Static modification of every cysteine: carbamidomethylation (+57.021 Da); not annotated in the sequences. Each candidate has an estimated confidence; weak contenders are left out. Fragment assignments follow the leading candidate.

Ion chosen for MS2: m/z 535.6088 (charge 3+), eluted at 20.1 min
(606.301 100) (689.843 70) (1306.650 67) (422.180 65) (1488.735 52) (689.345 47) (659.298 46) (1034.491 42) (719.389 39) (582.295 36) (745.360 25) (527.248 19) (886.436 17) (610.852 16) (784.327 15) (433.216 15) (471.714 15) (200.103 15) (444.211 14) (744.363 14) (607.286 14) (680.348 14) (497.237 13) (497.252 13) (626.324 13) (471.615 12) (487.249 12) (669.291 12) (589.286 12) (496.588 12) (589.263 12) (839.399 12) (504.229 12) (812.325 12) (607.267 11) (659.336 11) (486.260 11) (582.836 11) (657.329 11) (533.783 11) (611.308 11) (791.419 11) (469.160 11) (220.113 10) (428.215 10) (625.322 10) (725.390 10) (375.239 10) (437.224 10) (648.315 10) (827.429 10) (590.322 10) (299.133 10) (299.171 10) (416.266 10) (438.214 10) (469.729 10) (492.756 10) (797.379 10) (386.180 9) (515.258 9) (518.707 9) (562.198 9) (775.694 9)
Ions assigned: {"422.18": "y3", "606.30": "y5", "719.39": "y6", "1034.49": "y9", "625.32": "y11++", "1306.65": "y12", "689.35": "y13++", "299.17": "b3", "886.44": "b9", "589.29": "y5-NH3", "680.35": "y13-H2O++", "1488.74": "y14-NH3", "744.36": "y14-H2O++", "797.38": "b8-H2O", "200.10": "int QA", "444.21": "int KEDA", "689.84": "y13++ 13C"}
Candidate: VQAGSKEDALALCSR
Estimated confidence: confident, 99%
PTMs: only the fixed ones; Error: +3.6 ppm; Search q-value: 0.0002; Protein: SPOR domain-containing protein (BruAb1_0890, Q57DM9); Location: 964-978; Taxon: Brucella abortus; Precursor neutral mass: 1603.805 Da; Residues the ladder does not order: V1-Q2, S5-K6, E7-A9, A11-L12, C13-R15

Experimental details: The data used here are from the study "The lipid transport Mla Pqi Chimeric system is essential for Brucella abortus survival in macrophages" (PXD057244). Source organism: Brucella abortus. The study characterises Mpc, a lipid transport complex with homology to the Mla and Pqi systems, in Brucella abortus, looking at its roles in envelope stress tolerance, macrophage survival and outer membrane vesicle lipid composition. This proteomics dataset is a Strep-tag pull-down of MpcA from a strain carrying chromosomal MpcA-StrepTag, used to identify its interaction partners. The peptides result from digestion with trypsin. Mass spectrometer used: timsTOF Pro.